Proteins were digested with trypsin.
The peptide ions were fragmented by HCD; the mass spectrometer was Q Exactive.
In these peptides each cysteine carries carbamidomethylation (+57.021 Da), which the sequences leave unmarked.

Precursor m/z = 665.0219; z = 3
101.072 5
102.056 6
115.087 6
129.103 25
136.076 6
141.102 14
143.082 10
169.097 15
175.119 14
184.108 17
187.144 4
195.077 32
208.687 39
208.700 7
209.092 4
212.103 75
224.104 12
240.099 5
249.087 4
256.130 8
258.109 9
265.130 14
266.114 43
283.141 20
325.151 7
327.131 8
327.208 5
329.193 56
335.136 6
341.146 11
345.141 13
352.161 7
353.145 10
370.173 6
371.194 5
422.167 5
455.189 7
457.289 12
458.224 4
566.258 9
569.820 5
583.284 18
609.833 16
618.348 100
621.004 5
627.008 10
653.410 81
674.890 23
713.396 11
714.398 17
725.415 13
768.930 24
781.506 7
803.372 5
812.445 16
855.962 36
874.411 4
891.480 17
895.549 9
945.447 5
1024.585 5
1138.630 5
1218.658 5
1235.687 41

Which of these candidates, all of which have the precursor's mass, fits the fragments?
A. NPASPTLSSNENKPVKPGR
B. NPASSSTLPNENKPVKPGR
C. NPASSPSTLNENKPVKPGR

(B)
Matched b and y fragment ions: 17 for A, 21 for B and 17 for C.

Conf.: very high, 99%
Fragment assignments:
m/z 618.35: y11++
m/z 653.41: y6
m/z 212.10: b2
m/z 329.19: y3
m/z 266.11: b3-NH3
m/z 1235.69: y11
m/z 855.96: y16++
m/z 195.08: b2-NH3
m/z 768.93: y14++
m/z 674.89: y12++
m/z 283.14: b3
m/z 583.28: PNENK internal
m/z 184.11: a2
m/z 891.48: y17++
m/z 812.45: y15++
m/z 609.83: y11-NH3++
m/z 169.10: PA internal
m/z 265.13: b3-H2O
m/z 175.12: y1
m/z 141.10: PA-CO internal
m/z 725.42: y13++
m/z 457.29: y4
m/z 341.15: PNE internal
m/z 627.01: y18+++
m/z 353.15: b4-NH3
m/z 895.55: y8
m/z 256.13: PAS internal
m/z 455.19: PNEN internal
m/z 352.16: b4-H2O
m/z 781.51: y7
m/z 370.17: b4
m/z 102.06: Imm-E
m/z 1218.66: y11-NH3
m/z 327.21: y6++
m/z 569.82: y10++
m/z 1138.63: y10
m/z 1024.59: y9